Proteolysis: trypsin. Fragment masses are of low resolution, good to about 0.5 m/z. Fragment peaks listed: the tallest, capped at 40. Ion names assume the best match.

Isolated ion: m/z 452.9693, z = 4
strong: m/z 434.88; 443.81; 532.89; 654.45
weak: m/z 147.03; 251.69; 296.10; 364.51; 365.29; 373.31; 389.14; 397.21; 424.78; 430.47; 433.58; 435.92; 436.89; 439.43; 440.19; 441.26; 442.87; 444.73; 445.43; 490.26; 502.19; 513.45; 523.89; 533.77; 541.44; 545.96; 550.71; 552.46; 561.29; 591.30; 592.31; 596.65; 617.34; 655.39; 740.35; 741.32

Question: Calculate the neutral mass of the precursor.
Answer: Applying (m/z − 1.00728) × 4 yields 1807.848 Da.

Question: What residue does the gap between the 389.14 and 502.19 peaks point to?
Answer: A difference of 113.05 is observed; it matches leucine or isoleucine (L/I), residue mass 113.08.

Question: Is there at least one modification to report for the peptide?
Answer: No, there is none to report.

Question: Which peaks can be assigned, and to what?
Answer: y1 (147.03), y4²⁺ (251.69), y6²⁺ (373.31), y3 (389.14), b6²⁺ (424.78), y4 (502.19), y12³⁺ (513.45), b8-H2O²⁺ (523.89), b8²⁺ (532.89), y9²⁺ (545.96), y5 (617.34), b10²⁺ (654.45)

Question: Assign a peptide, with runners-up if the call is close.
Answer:
1. RDYFHETDQDINKK: 99%

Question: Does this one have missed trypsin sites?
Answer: Yes: after R1 and K13 (2 in all).

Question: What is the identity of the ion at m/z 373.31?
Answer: The m/z 373.31 peak is y6²⁺, meaning the last 6 residues (QDINKK), charge 2+.